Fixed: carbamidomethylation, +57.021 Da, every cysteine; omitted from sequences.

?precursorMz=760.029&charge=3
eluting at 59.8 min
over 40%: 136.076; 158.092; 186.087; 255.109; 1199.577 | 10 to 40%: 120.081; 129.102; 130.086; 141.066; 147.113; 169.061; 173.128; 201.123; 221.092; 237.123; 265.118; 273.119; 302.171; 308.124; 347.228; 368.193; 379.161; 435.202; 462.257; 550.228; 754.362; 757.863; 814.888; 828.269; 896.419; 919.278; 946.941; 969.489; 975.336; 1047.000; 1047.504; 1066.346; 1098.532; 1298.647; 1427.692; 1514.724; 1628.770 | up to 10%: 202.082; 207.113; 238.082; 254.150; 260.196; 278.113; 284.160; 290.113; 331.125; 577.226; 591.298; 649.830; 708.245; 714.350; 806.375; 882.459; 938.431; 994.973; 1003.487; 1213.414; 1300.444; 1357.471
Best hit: NASITYNSEVTESKYEDSLK
Probability: 0.99
Modifications: none
Theoretical neutral mass: 2277.0649 Da
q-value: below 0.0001
Species: Trichoplusia ni
Neutral mass: 2277.065 Da
Order not fixed by the main ion series: N1-A2
Annotation: y1 (147.113); y2 (260.196); y3 (347.228); y4 (462.257); y5 (591.298); y6 (754.362); y7 (882.459); y8 (969.489); y9 (1098.532); y10 (1199.577); y11 (1298.647); y11^2 (649.830); y12 (1427.692); y12^2 (714.350); y13 (1514.724); y13^2 (757.863); y14 (1628.770); y14^2 (814.888); y15^2 (896.419); y16^2 (946.941); y17^2 (1003.487); y18^2 (1047.000); b2 (186.087); b3 (273.119); y1-18 (129.102); y1-17 (130.086); y14-17^2 (806.375); y16-17^2 (938.431); y17-17^2 (994.973); b2-17 (169.061); b3-18 (255.109); b4-18 (368.193); a2 (158.092); SI-28 internal (173.128); SI internal (201.123); NS internal (202.082); TY-28 internal (237.123); TY internal (265.118); YN internal (278.113); SIT-18 internal (284.160); SIT internal (302.171); NSE internal (331.125); TYN internal (379.161); Imm-Y (136.076); y18^2+i (1047.504)

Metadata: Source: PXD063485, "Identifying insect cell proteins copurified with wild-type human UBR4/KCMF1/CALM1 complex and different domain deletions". The material is from Trichoplusia ni. Experimental condition: strain: High Five cells; material: purified recombinant human UBR4/KCMF1/CALM1 complex with copurified insect proteins; extract: HisTrap affinity and size-exclusion purification. The enzyme used for digestion was trypsin. Instrument used: Orbitrap Exploris 480. Fragmentation used: HCD.